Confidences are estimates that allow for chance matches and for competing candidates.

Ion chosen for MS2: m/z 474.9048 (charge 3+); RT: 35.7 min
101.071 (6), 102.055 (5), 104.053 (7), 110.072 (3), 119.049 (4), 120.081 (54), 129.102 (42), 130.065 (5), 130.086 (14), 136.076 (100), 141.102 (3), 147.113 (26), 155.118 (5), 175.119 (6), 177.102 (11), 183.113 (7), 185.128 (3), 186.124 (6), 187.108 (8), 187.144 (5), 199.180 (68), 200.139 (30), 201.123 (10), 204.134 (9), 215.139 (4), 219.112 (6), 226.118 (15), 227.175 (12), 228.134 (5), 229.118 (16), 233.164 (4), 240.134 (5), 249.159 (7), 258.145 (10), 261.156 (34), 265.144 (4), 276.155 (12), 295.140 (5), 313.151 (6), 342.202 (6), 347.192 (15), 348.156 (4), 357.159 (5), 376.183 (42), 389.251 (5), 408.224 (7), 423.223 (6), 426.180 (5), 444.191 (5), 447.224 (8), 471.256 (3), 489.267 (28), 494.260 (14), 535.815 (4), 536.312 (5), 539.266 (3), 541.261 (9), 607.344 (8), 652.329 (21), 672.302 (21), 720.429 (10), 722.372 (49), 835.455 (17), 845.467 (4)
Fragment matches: y(1) +K 147.113, y(2) +G 204.134, y(3) +G 261.156, y(4) +D 376.183, y(5) +L 489.267, y(6) +Y 652.329, b(3) +MPQ 357.159, b(4) +S 444.191, b(6) +ID 672.302, y(1)-18 129.102, y(1)-17 130.086, y(2)-18 186.124, y(2)-17 187.108, y(5)-18 471.256, b(4)-18 426.180, b(5)-18 539.266, int PQS-18 295.140, int PQS 313.151, int PQSID 541.261, immonium Q 101.071, immonium M 104.053, immonium Y 136.076
ID: MPQSIDVYLDGGK - confident
Mods: none
Monoisotopic mass: 1421.6861 Da
Order not fixed by the main ion series: M1-Q3, I5-D6

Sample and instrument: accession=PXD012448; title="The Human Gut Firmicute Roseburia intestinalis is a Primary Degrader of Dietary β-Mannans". The material is from Roseburia intestinalis L1-82. Experimental condition: strain: L1-82; genome: PRJNA30005; medium: YCFA with 0.5% acetylated galactoglucomannan; time: mid-exponential phase. Peptides were generated by digestion with trypsin. Fragment spectra were generated by HCD and measured on Q Exactive.